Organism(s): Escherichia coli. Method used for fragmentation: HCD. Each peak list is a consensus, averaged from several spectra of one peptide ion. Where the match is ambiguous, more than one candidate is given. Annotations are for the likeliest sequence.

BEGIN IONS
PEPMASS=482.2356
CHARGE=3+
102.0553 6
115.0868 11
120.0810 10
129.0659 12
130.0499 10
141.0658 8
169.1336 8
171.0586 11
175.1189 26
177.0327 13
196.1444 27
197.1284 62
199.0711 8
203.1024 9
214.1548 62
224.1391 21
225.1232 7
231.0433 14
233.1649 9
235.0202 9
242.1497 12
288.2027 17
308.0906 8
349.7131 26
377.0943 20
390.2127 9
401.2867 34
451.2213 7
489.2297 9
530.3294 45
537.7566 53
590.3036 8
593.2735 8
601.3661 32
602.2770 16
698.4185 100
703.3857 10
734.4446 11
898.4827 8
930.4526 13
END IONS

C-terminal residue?
R (arginine).

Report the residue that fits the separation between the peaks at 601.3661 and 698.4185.
The gap comes to 97.0524. The residue that fits is proline (P), residue mass 97.0528.

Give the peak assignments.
[(102.06, "E immonium"), (175.12, "y1"), (214.15, "a2"), (224.14, "b2-H2O"), (225.12, "b2-NH3"), (242.15, "b2"), (288.20, "y2"), (349.71, "y6 2+"), (401.29, "y3"), (530.33, "y4"), (593.27, "y8-H2O 2+"), (601.37, "y5"), (602.28, "y8 2+"), (698.42, "y6")]

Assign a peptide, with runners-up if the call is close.
  QLPC[Glutathione]PAELLR | very high, 99%